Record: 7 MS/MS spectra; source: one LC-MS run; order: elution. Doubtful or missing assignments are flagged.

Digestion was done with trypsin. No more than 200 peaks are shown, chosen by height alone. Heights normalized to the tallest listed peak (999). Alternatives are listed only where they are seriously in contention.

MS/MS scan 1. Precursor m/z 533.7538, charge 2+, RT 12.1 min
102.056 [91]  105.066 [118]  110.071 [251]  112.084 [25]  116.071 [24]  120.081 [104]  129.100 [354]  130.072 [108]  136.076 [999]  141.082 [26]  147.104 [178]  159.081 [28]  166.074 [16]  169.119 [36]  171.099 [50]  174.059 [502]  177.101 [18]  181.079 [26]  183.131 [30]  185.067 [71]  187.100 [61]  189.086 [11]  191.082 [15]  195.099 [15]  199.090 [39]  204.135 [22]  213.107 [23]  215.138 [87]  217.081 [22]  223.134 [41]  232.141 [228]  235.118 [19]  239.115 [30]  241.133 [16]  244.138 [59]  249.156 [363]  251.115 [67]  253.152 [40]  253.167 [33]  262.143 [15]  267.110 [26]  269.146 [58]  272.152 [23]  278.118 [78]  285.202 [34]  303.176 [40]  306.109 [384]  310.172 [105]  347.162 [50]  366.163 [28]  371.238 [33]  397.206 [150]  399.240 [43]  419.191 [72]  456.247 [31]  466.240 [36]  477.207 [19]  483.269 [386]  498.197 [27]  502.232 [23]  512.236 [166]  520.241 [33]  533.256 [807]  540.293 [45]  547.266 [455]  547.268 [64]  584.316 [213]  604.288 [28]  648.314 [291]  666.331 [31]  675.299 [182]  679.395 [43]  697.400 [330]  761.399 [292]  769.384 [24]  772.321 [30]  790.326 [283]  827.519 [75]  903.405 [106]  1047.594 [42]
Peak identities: y3 = 303.18 | b2 = 306.11 | b3 = 419.19 | y5-CH4SO = 483.27 | b4-H2O = 502.23 | b4 = 520.24 | y5 = 547.27 | y6-CH4SO = 584.32 | y6 = 648.31 | y7-CH4SO = 697.40 | y7 = 761.40
Proposed sequence: SW(+31.99)LTPM(+15.99)GAR
Assignment confidence: 75%
Runners-up: SW(+31.99)LTP(+15.99)MGAR [10%]; none of these [15%]

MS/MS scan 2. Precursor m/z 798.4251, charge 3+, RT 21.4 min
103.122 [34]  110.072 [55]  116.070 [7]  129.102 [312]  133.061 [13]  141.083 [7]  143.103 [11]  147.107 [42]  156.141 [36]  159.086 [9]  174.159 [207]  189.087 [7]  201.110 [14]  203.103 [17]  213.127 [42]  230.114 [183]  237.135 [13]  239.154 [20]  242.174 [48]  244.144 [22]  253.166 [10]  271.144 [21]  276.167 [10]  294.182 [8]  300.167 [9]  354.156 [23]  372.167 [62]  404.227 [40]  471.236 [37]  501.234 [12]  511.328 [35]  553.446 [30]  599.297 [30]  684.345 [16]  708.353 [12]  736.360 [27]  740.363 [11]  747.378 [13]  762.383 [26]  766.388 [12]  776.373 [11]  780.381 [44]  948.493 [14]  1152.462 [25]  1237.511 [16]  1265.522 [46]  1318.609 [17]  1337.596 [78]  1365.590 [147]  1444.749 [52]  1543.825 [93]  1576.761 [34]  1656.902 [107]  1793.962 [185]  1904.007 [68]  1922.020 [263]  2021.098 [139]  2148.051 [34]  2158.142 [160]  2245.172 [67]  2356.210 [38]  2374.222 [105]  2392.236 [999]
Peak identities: immonium H = 110.07 | y2 = 276.17 | b3-H2O = 354.16 | b3 = 372.17 | y3 = 404.23 | b4 = 471.24 | y4-H2O = 501.23 | b5 = 599.30 | a6 = 708.35 | b6 = 736.36 | b8 = 948.49 | y13 = 1444.75 | y14 = 1543.83 | y15 = 1656.90 | y16 = 1793.96 | y17-H2O = 1904.01 | y17 = 1922.02 | y18 = 2021.10 | y19 = 2158.14 | y20 = 2245.17 | precursor = 2392.24
Proposed sequence: FSHVQHLVSQVSGTLRPDQTR selected as M+1
Assignment confidence: 90%
Chemical formula: C103H166N34O32
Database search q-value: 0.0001

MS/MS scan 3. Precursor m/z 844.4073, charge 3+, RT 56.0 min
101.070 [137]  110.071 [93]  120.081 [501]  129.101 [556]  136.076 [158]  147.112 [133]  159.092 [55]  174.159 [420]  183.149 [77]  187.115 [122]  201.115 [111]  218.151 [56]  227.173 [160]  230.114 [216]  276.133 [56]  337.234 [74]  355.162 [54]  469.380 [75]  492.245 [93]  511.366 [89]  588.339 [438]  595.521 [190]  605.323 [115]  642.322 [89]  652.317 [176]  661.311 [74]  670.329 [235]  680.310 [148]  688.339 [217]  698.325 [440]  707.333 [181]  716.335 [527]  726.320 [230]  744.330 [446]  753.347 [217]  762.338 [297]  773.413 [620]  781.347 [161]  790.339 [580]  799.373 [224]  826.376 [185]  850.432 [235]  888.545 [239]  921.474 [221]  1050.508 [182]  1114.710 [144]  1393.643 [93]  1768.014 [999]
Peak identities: immonium Q = 101.07 | immonium F = 120.08 | y1-H2O = 129.10 | immonium Y = 136.08 | y1 = 147.11 | y2 = 218.15 | b4 = 492.25 | y6 = 588.34 | b5 = 605.32 | y8 = 850.43 | y9 = 921.47 | y10 = 1050.51
Proposed sequence: LSQYLSQGQEAFQEAFDPSSVAK selected as M+1
Assignment confidence: 85%
Runners-up: none of these [15%]
Chemical formula: C112H168N28O39
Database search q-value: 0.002

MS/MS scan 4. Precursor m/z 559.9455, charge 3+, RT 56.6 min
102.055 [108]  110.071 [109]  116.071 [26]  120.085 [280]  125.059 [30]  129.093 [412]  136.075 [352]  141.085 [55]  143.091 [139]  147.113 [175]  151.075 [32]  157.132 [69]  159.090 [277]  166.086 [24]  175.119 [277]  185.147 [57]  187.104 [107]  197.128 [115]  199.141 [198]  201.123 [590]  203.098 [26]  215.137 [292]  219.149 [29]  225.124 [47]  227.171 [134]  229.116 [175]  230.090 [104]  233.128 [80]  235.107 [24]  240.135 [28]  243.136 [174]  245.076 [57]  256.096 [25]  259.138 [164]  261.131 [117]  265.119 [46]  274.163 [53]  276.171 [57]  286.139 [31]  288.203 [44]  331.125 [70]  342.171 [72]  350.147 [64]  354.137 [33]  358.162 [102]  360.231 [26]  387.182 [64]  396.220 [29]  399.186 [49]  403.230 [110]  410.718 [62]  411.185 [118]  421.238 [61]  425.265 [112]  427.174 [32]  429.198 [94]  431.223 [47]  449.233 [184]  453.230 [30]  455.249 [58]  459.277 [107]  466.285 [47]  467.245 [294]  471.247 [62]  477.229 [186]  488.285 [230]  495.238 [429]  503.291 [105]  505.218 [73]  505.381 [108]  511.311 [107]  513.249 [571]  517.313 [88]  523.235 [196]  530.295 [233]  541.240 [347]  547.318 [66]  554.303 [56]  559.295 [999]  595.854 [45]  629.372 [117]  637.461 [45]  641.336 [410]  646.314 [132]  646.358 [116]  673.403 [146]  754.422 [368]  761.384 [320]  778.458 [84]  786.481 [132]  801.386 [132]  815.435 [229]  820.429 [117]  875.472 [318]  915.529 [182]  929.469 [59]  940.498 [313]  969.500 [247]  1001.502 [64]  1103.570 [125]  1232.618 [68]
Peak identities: immonium E = 102.06 | immonium H = 110.07 | immonium Y = 136.08 | immonium W = 159.09 | y1 = 175.12 | y2 = 288.20 | b3 = 331.13 | y3 = 425.27 | y10+++ = 449.23 | y4 = 554.30 | y5 = 641.34 | y6 = 754.42 | y7 = 940.50 | y8 = 1103.57 | y9 = 1232.62
Proposed sequence: TNDLEYWLSEHLR selected as M+2
Assignment confidence: 99%
Chemical formula: C75H110N20O24
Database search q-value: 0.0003

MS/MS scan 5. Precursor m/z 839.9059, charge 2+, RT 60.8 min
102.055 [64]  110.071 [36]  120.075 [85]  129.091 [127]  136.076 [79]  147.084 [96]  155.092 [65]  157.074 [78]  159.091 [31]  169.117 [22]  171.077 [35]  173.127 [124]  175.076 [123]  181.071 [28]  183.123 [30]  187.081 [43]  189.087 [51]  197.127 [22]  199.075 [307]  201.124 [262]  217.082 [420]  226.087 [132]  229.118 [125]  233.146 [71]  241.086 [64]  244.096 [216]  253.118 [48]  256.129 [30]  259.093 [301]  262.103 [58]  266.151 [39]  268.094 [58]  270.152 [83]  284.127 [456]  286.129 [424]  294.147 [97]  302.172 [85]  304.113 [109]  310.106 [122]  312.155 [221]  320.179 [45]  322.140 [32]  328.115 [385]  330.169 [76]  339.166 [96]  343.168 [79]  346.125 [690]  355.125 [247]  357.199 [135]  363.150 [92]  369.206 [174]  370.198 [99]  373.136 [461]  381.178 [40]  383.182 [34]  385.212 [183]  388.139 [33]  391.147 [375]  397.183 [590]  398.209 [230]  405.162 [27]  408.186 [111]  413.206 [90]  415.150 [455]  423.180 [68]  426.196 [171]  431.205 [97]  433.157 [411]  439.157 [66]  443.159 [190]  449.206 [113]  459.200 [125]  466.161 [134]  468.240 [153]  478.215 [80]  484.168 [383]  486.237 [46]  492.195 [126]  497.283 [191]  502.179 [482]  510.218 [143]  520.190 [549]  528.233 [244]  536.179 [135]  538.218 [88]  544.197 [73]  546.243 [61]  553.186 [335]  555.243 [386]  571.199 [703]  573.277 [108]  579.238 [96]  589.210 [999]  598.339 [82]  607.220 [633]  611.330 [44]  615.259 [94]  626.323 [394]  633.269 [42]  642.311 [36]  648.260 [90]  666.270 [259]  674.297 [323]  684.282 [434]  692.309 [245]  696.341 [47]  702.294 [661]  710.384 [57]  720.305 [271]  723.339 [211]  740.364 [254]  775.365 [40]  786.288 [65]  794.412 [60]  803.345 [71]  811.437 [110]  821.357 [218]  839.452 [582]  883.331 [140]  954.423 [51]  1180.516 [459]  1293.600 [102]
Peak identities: immonium E = 102.06 | immonium W = 159.09 | a2 = 201.12 | b2 = 229.12 | b4 = 385.21 | y5 = 696.34 | y7 = 954.42 | y9 = 1180.52 | y10 = 1293.60
Proposed sequence: DLGVIPEEEWDTFK selected as M+1
Assignment confidence: 55%
Runners-up: none of these [45%]

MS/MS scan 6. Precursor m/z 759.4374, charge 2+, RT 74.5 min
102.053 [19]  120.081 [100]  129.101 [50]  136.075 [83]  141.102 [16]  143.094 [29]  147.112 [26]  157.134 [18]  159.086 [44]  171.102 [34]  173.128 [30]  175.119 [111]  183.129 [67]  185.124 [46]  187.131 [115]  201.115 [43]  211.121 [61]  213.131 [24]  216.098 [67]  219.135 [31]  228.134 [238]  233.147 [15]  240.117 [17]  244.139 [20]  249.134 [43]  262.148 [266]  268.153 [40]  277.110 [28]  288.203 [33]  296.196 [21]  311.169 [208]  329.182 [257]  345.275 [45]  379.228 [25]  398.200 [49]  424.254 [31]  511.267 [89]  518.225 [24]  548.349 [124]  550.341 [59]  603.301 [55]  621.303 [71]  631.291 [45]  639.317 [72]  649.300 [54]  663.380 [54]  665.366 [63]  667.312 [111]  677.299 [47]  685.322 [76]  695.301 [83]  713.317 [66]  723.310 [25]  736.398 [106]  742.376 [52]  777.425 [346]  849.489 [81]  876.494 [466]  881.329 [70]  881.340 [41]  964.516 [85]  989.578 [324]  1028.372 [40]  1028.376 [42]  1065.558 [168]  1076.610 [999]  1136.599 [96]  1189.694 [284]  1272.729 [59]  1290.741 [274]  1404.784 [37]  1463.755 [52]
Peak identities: immonium F = 120.08 | y1 = 175.12 | int(NT) = 216.10 | b2 = 228.13 | y2 = 288.20 | b3-H2O = 311.17 | b3 = 329.18 | b4-H2O = 424.25 | y5 = 663.38 | y6 = 777.43 | y7 = 876.49 | y8 = 989.58 | y9 = 1076.61 | y10 = 1189.69 | y11-H2O = 1272.73 | y11 = 1290.74 | y12 = 1404.78
Proposed sequence: INTLSLVNDFIIR
Assignment confidence: 99%
Chemical formula: C69H116N18O20
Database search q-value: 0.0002

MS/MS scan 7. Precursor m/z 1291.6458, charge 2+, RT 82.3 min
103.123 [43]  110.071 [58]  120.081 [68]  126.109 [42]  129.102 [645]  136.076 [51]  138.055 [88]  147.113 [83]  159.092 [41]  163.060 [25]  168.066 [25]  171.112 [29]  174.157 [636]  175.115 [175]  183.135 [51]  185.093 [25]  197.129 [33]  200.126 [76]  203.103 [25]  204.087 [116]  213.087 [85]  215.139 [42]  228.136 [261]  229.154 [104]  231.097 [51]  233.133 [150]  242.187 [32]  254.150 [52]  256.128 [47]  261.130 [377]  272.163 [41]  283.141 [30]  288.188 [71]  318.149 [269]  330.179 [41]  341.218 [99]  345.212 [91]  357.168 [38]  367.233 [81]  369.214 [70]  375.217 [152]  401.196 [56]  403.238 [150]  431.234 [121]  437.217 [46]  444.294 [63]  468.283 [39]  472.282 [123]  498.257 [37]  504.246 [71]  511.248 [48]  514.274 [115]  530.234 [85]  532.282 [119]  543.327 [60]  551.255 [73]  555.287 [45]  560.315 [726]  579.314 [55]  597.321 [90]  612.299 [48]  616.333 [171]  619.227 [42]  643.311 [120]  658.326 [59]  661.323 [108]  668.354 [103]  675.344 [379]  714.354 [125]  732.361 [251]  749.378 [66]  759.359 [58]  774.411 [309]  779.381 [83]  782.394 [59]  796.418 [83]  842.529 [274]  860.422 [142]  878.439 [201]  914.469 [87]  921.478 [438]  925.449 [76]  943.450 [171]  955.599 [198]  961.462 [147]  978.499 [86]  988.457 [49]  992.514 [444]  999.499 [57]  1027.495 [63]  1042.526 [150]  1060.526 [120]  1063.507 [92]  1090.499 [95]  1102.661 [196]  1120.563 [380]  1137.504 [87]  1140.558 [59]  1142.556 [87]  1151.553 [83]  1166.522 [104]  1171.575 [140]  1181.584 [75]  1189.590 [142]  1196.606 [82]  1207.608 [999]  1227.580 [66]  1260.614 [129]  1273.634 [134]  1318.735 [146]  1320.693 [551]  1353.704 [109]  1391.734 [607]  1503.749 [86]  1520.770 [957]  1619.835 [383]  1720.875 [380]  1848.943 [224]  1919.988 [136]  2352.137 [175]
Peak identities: immonium F = 120.08 | int(LG) = 171.11 | b2-CH4SO = 197.13 | int(TE-CO) = 203.10 | int(TE-H2O) = 213.09 | int(LT) = 215.14 | int(TE) = 231.10 | a2 = 233.13 | b3-CH4SO = 254.15 | b2 = 261.13 | int(GLT) = 272.16 | b3 = 318.15 | b4-CH4SO = 367.23 | a4 = 403.24 | b4 = 431.23 | b5-CH4SO = 468.28 | b5-H2O = 514.27 | b5 = 532.28 | y5 = 560.32 | b6-CH4SO = 597.32 | b6-H2O = 643.31 | y6-NH3 = 658.33 | b6 = 661.32 | y6 = 675.34 | b7-H2O = 714.35 | b7 = 732.36 | y7 = 774.41 | b8-CH4SO = 796.42 | b8 = 860.42 | y8 = 921.48 | b9-H2O = 943.45 | b9 = 961.46 | y9 = 992.51 | b10-H2O = 1042.53 | b10 = 1060.53 | y10 = 1120.56 | b11-H2O = 1171.58 | b11 = 1189.59 | y11 = 1207.61 | b12 = 1260.61 | y12 = 1320.69 | y13 = 1391.73 | y14-NH3 = 1503.75 | y14 = 1520.77 | y15 = 1619.84 | y16 = 1720.88 | y17 = 1848.94 | y18 = 1919.99
Proposed sequence: M(+15.99)LGLTEAQTVEALSQAFVDGQSLR selected as M+2
Assignment confidence: 90%
Chemical formula: C110H182N30O39S
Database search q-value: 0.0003